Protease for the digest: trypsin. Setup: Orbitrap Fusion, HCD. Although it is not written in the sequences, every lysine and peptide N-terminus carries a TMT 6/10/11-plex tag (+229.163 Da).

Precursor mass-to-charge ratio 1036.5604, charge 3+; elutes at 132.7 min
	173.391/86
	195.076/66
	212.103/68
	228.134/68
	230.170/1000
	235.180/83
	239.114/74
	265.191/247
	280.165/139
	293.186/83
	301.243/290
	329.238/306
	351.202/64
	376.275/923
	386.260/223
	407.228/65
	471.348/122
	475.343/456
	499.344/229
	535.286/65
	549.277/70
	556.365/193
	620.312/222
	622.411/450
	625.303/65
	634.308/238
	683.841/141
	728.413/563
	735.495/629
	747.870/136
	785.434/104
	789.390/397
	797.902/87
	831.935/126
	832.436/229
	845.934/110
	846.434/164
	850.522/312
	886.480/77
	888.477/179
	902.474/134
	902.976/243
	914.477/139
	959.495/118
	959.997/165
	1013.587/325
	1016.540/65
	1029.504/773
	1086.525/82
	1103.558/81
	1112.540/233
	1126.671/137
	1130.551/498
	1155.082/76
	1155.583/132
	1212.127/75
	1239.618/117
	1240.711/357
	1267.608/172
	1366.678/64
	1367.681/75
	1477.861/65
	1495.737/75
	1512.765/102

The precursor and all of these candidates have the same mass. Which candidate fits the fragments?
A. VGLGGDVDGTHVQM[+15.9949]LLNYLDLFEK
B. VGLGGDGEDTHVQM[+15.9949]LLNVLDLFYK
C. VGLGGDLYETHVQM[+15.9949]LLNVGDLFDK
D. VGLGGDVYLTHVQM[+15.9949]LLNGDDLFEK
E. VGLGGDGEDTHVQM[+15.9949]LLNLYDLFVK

Choice E, VGLGGDGEDTHVQM[+15.9949]LLNLYDLFVK. Ion types: b and y; matched: 8 for A, 18 for B, 7 for C, 7 for D and 22 for E.

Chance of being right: 90%
Annotation: 228.134 int VQ, 230.170 cleaved tag, 239.114 int TH, 301.243 a1, 329.238 b1, 376.275 y1, 386.260 b2, 471.348 a3, 475.343 y2, 499.344 b3, 556.365 b4, 622.411 y3, 625.303 b11-18^2+, 634.308 b11^2+, 683.841 b12^2+, 728.413 b6, 735.495 y4, 747.870 b13^2+, 785.434 b7, 850.522 y5, 886.480 a8, 914.477 b8, 1013.587 y6, 1029.504 b9, 1112.540 b10-18, 1126.671 y7, 1130.551 b10, 1239.618 y19-17^2+, 1240.711 y8, 1267.608 b11, 1366.678 b12, 1367.681 b12 isotope